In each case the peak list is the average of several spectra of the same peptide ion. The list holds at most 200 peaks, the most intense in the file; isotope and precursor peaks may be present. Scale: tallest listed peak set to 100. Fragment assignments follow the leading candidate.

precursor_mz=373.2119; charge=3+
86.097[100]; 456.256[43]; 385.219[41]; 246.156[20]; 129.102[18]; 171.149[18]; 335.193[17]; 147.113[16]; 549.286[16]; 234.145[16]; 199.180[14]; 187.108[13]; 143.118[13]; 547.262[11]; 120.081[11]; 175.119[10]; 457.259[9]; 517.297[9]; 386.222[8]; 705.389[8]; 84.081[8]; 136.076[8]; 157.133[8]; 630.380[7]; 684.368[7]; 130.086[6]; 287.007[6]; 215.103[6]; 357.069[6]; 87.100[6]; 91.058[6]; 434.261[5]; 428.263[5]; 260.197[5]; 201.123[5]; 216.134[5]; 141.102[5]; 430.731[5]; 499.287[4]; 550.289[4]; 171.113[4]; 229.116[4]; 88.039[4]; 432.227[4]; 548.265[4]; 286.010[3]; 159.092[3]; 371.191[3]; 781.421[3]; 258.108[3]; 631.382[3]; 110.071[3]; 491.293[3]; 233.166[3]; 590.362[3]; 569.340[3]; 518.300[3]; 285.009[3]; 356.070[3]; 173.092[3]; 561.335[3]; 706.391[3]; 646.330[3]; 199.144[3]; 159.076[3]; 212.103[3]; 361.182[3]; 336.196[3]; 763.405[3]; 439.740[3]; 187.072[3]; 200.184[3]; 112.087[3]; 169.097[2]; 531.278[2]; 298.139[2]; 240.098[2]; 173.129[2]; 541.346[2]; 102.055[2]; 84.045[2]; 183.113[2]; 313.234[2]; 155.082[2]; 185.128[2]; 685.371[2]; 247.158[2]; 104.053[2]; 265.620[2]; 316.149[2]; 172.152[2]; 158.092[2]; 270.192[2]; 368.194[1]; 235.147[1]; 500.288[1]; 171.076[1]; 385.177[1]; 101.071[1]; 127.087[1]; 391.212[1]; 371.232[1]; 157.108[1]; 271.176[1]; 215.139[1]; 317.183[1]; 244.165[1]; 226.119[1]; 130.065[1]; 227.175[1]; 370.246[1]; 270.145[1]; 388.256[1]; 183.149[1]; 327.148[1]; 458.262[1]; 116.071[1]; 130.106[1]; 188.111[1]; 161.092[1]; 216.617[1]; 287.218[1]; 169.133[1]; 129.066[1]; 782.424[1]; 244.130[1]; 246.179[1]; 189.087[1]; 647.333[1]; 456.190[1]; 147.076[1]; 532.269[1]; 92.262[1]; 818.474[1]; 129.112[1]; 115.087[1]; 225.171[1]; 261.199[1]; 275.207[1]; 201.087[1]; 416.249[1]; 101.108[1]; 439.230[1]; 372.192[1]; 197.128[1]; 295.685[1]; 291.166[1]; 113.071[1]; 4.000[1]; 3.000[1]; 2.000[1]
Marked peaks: 147.113: y1 +K, 234.145: y2 +S, 335.193: y3 +T, 434.261: y4 +V, 549.286: y5 +D, 270.192: b2 +RI, 385.219: b3 +D, 456.256: b4 +A, 569.340: b5 +I, 684.368: b6 +D, 129.102: y1-H2O, 130.086: y1-NH3, 216.134: y2-H2O, 317.183: y3-H2O, 416.249: y4-H2O, 531.278: y5-H2O, 127.087: b2-NH3 2+, 368.194: b3-NH3, 439.230: b4-NH3, 129.112: a1, 428.263: a4, 541.346: a5, 157.133: AI-CO internal, 159.076: DA-CO internal, 161.092: TS-CO internal, 171.076: TS-H2O internal, 173.129: VT-CO internal, 183.113: VT-H2O internal, 185.128: AI internal, 187.072: DA internal, 187.108: DV-CO internal, 189.087: TS internal, 201.123: VT internal, 215.103: DV internal, 229.116: ID internal, 298.139: DVT-H2O internal, 316.149: DVT internal, 84.081: imm(K-NH3), 86.097: imm(L/I), 88.039: imm(D), 101.108: imm(K), 112.087: imm(R-NH3), 87.100: imm(L/I) 13C, 188.111: DV-CO internal 13C, 235.147: y2 13C, 336.196: y3 13C, 386.222: b3 13C, 457.259: b4 13C, 458.262: b4 13C2, 550.289: y5 13C, 685.371: b6 13C
Candidate sequences:
  RIDAIDVTSK (0.99)
PTMs: none
Formula: C47H84N14O17
Explained intensity: 58%
Protein: Respiratory nitrate reductase 1 beta chain (narH, P11349)
Residues: 498-507
Stretches of unproven order: R1-I2

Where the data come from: Sample from Escherichia coli. Fragmented using HCD.